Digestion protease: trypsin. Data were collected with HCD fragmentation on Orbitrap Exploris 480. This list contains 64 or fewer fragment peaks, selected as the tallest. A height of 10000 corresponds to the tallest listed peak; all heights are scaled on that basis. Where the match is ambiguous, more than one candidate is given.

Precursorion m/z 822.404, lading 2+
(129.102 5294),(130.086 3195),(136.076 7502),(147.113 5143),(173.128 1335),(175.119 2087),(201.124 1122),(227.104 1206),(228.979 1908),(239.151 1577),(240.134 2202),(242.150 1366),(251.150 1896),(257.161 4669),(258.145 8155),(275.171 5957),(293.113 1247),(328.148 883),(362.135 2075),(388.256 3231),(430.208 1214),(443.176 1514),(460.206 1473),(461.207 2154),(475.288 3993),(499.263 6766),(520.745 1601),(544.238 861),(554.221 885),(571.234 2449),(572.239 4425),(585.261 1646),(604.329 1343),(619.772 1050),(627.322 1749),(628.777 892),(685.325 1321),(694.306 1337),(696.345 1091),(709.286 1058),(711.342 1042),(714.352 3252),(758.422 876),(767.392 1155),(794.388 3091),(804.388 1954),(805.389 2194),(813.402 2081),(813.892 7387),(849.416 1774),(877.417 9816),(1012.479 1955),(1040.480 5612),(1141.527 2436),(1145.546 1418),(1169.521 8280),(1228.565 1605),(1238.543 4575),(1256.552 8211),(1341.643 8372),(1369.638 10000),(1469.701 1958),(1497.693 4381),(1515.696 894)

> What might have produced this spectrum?
RVQDQSYYESLQK
Reliability: 0.99
Other candidates: none in contention

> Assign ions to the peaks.
147.113: y1
275.171: y2
388.256: y3
475.288: y4
604.329: y5
767.392: y6
1145.546: y9
499.263: b4
627.322: b5
714.352: b6
877.417: b7
1040.480: b8
520.745: b8++
1169.521: b9
585.261: b9++
1256.552: b10
628.777: b10++
1369.638: b11
685.325: b11++
1497.693: b12
129.102: y1-H2O
130.086: y1-NH3
257.161: y2-H2O
258.145: y2-NH3
1469.701: y12-H2O
239.151: b2-NH3
696.345: b6-H2O
430.208: b7-H2O++
1238.543: b10-H2O
619.772: b10-H2O++
849.416: a7
1012.479: a8
1141.527: a9
1228.565: a10
1341.643: a11
813.402: precursor-H2O++
813.892: precursor-NH3++
173.128: SL-CO internal
201.124: SL internal
242.150: LQ internal
293.113: YE internal
136.076: imm(Y)